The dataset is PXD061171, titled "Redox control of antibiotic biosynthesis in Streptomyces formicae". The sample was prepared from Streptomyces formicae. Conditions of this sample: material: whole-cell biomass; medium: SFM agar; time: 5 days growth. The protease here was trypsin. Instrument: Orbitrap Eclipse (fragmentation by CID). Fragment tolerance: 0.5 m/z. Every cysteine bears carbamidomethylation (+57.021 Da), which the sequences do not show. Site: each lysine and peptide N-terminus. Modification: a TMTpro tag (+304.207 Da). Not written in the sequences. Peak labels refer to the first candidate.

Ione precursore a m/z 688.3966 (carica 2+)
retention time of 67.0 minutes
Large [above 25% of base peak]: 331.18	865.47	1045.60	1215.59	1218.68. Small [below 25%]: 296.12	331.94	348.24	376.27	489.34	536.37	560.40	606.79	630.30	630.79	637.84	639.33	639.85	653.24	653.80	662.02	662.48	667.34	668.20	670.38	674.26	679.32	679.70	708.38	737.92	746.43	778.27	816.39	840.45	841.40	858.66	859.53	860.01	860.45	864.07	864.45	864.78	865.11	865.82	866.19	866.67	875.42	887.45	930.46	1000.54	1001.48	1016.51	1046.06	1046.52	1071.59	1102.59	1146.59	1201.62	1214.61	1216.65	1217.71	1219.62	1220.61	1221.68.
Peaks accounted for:
331.18 → y3
630.30 → y6
816.39 → y8
887.45 → y9
1000.54 → y10
376.27 → b1
489.34 → b2
560.40 → b3
746.43 → b5
859.53 → b6
930.46 → b7
1045.60 → b8
1102.59 → b9
1201.62 → b10
348.24 → a1
679.32 → precursor-H2O++
1001.48 → y10 M+1
Peptide: ALAGELADGVR 99%
PTMs: only the fixed ones | Theoretical neutral mass: 1374.7792 Da | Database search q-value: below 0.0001 | Residues whose order the peaks leave open: G4-E5